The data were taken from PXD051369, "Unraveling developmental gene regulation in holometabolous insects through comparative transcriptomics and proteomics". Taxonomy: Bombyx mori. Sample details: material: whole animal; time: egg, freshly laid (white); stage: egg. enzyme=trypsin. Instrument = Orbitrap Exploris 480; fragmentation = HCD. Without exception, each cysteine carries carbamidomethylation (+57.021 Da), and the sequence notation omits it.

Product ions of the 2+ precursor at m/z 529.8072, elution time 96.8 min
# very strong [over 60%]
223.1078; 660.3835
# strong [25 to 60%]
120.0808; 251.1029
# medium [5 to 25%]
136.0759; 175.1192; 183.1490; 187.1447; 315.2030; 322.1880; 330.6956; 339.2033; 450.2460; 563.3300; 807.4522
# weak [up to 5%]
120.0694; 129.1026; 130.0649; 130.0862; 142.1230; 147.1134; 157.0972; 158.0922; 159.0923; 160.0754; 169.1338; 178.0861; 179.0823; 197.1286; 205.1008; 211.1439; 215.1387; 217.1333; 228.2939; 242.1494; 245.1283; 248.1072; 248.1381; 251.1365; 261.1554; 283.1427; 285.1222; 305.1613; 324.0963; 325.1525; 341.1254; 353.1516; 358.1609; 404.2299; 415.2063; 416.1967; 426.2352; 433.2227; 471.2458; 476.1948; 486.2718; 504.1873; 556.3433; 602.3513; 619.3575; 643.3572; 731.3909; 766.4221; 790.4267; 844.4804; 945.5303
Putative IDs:
  LTIEDLINK (confidence 90%)
Chemical formula: C47H83N11O16
Precursor mass error: -2.0 ppm
Explained intensity: 7%
Backbone bonds with an ion: 6 of 8
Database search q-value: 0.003
Source protein: Beta-galactosidase (100302607, A0A8R2R023)
Protein positions: 2441-2449
Neutral mass: 1057.600 Da
Order taken from the database: D5-I7
Annotated peaks: 187.1447 = a2; 129.1026 = y1-18; 215.1387 = b2; 147.1134 = y1; 731.3909 = y6; 261.1554 = y2; 844.4804 = y7; 130.0862 = y1-17; 602.3513 = y5; 945.5303 = y8; 197.1286 = b2-18
Likely also present: SYFPIQFR, 2+, precursor 529.28. Ions: 175.1192 = y1; 251.1029 = b2; 322.1880 = y2; 450.2460 = y3; 563.3300 = y4; 660.3835 = y5; 807.4522 = y6